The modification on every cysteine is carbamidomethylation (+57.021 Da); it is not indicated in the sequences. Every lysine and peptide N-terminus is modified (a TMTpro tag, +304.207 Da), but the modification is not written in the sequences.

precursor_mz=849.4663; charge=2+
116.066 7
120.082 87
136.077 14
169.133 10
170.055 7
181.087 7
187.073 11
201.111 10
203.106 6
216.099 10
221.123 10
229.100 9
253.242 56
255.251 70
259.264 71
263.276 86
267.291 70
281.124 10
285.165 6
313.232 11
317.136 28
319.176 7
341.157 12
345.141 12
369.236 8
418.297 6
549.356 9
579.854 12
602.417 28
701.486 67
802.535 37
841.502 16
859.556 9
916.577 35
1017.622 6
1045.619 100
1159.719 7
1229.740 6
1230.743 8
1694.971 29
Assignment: LALVTGGEIASTFD
Match confidence: near certain, 99%
Could also be: nothing close
Calculated monoisotopic mass: 1696.9208 Da; Mass error: -1.6 ppm; Share of listed intensity explained: 41%; Bond coverage: 8 of 13; Precursor neutral mass: 1696.918 Da; Residues the ladder does not order: A2-L3, I9-A10, S11-D14
Fragment ions: 418.297 b1, 602.417 b3, 701.486 b4, 802.535 b5, 859.556 b6, 916.577 b7, 1045.619 b8, 1229.740 b10, 1017.622 a8, 216.099 internal TGG, 345.141 internal TGGE, 120.082 imm F, 1230.743 b10 13C

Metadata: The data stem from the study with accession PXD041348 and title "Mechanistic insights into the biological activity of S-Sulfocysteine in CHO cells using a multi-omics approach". Material from Cricetulus griseus was analysed. Sample conditions: run type: fraction series; strain: CHO-K1 GS; material: cells; extract: tryptic peptides, high pH reversed-phase fraction; fraction: fraction 3. Proteolytic enzyme: trypsin. Acquisition was done on timsTOF Pro.